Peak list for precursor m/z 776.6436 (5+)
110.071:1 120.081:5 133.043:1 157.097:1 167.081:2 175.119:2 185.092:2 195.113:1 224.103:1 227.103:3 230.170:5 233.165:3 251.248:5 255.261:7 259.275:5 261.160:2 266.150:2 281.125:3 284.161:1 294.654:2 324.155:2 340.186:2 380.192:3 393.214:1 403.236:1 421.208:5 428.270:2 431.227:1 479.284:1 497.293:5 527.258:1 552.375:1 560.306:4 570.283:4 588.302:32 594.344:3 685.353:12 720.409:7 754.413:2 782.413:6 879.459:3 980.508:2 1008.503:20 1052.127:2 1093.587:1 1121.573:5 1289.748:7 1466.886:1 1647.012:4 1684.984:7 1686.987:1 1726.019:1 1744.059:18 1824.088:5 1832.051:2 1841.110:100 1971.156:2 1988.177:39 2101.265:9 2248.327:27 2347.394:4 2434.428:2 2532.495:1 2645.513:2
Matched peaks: 120.081 is imm F; 133.043 is imm C(cam); 157.097 is int. PS-CO; 167.081 is int. PS-H2O; 175.119 is y1; 185.092 is int. PS; 195.113 is int. PP; 227.103 is int. PE; 230.170 is cleaved tag; 233.165 is int. FI-CO; 261.160 is int. FI; 266.150 is int. PSV-H2O; 284.161 is int. PSV; 324.155 is int. PPE; 340.186 is int. PEL; 421.208 is int. PPPE; 428.270 is b2; 431.227 is int. PSVF; 552.375 is int. PPK[+229.1629]; 560.306 is a3; 588.302 is b3; 685.353 is b4; 720.409 is y6; 754.413 is a5; 782.413 is b5; 879.459 is b6; 980.508 is a7; 1008.503 is b7; 1289.748 is y9; 1647.012 is y10; 1744.059 is y11; 1824.088 is y12-NH3; 1841.110 is y12; 1971.156 is y13-NH3; 1988.177 is y13; 2101.265 is y14; 2248.327 is y15; 2347.394 is y16; 2434.428 is y17; 2645.513 is y20
Likeliest peptide: [+229.1629]-PTC[+57.0215]PPPELLGGPSVFIFPPK[+229.1629]PK[+229.1629]DTLMISR, very high, 99%
Modified residues: a TMT 6/10/11-plex tag on the N-terminus, carbamidomethylation on C3, a TMT 6/10/11-plex tag on K20 and a TMT 6/10/11-plex tag on K22
Formula: C172[13C]12H295N38[15N]3O45S2
Theoretical neutral mass: 3878.1811 Da
Mass error: +0.1 ppm
Precursor neutral mass: 3878.182 Da

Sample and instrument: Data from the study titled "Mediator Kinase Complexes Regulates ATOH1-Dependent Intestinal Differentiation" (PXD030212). Organism: Mus musculus. The study asks how the Mediator kinases CDK8 and CDK19 control intestinal secretory cell differentiation. Mouse small intestinal organoids lacking both kinases were compared with wild-type organoids by phospho-proteomics, and Mediator and SWI/SNF interactors were identified by immunoprecipitation (MED1, MED12, ARID1A, IgG controls). The one deposited run is a TMT-multiplexed mix of conditions. Conditions of this sample: material: small intestinal organoids. Protease: trypsin. Mass spectrometer used: Orbitrap Exploris 480.